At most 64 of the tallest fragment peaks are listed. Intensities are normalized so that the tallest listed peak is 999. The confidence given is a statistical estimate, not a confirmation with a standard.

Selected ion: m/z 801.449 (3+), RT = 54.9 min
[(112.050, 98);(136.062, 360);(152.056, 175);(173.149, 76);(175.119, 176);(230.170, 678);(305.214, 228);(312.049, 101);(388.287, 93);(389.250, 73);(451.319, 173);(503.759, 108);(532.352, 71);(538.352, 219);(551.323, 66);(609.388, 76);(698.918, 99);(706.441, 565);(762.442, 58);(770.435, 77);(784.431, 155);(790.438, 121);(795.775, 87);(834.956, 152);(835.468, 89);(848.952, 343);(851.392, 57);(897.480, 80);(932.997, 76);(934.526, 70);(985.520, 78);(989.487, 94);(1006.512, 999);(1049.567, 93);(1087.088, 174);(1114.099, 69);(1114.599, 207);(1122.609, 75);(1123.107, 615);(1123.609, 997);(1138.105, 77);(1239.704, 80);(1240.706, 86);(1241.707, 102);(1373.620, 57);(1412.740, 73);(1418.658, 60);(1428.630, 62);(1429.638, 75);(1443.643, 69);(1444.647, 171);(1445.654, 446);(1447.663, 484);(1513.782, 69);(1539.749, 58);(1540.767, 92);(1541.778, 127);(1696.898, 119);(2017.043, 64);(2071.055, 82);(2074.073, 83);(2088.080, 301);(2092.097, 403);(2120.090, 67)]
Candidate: (tmtpro)-AREETDK(tmtpro)EEPASK(tmtpro)
Match probability: 0.99
Other candidates: none close
Modified residues: a TMTpro tag on the N-terminus, a TMTpro tag on K7 and a TMTpro tag on K13
Formula: C84[13C]21H175N21[15N]6O35
Theoretical neutral mass: 2401.3271 Da
Backbone bonds with an ion: 8 of 12
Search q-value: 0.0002
Species: Homo sapiens
Precursor neutral mass: 2401.325 Da
Residues whose order the peaks leave open: A1-R2, T5-D6, K7-E8
Annotation: 305.214 = whole tag, 451.319 = y1, 503.759 = b6++, 532.352 = b2, 538.352 = y2, 609.388 = y3, 698.918 = y7++, 706.441 = y4, 762.442 = a4, 784.431 = b8++, 790.438 = b4, 795.775 = prec-NH3+++, 848.952 = b9++, 897.480 = b10++, 932.997 = b11++, 989.487 = b6-NH3, 1006.512 = b6, 1696.898 = b9

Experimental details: This one is from Homo sapiens. The peptides come from proteins digested with trypsin. Instrument and fragmentation method: Orbitrap Exploris 480, HCD.